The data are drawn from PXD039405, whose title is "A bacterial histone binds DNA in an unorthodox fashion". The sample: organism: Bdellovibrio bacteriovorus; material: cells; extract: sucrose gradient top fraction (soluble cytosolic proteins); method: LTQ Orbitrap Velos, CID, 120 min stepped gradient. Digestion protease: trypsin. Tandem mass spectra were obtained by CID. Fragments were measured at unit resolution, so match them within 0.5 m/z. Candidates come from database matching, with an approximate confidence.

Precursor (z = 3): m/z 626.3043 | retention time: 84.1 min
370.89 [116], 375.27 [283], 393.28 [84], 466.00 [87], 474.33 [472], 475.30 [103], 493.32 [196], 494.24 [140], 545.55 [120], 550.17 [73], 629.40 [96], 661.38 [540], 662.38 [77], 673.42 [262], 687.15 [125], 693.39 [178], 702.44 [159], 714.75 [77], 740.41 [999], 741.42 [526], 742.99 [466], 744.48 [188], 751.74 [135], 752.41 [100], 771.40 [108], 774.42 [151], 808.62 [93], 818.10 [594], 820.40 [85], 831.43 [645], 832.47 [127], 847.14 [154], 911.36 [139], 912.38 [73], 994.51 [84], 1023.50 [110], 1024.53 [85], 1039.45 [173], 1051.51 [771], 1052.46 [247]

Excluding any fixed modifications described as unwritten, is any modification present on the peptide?
Yes. On the peptide: oxidation on M10.

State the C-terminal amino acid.
Arginine [R].

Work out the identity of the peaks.
375.27 is y3 | 474.33 is y4 | 673.42 is y6 | 820.40 is y7 | 687.15 is y12 2+ | 744.48 is y13 2+ | 818.10 is y14 2+ | 702.44 is b12 2+ | 751.74 is b13 2+ | 808.62 is b14 2+ | 1039.45 is b9-H2O | 629.40 is b11-H2O 2+ | 693.39 is b12-H2O 2+ | 742.99 is b13-H2O 2+ | 475.30 is y4 13C

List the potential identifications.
{"ELFDSHAEQM(ox)AQVISR": "99%"}

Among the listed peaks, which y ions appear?
y3, y4, y6, y7, y12, y13 and y14.

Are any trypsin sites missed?
No missed sites.